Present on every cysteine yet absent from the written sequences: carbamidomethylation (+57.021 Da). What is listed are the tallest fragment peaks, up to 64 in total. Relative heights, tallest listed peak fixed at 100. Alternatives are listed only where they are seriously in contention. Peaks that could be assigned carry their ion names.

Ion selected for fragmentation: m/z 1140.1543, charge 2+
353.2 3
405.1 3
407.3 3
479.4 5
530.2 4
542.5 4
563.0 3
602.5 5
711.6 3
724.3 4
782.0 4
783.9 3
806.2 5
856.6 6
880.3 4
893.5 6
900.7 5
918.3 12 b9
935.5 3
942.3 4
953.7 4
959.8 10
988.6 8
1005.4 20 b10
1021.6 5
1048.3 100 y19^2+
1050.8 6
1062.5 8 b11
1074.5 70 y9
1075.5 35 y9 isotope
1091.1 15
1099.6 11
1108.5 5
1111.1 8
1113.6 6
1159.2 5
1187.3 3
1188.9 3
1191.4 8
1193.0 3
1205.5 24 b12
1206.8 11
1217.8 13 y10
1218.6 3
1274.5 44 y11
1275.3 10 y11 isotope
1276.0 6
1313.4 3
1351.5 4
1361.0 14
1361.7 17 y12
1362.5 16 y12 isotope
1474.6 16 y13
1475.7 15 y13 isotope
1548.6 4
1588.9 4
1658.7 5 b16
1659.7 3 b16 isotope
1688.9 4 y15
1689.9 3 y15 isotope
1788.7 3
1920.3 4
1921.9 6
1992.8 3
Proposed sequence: LAPPLVTLLSGE(+14.02)PEVQYVALR 0.40; alternatively anything else 0.60
Measured neutral mass: 2278.294 Da

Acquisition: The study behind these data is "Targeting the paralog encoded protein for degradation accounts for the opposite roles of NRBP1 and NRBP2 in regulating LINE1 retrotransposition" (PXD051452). Sampled organism(s): Homo sapiens. The enzyme used for digestion was trypsin. Fragment m/z values are accurate only to about 0.5.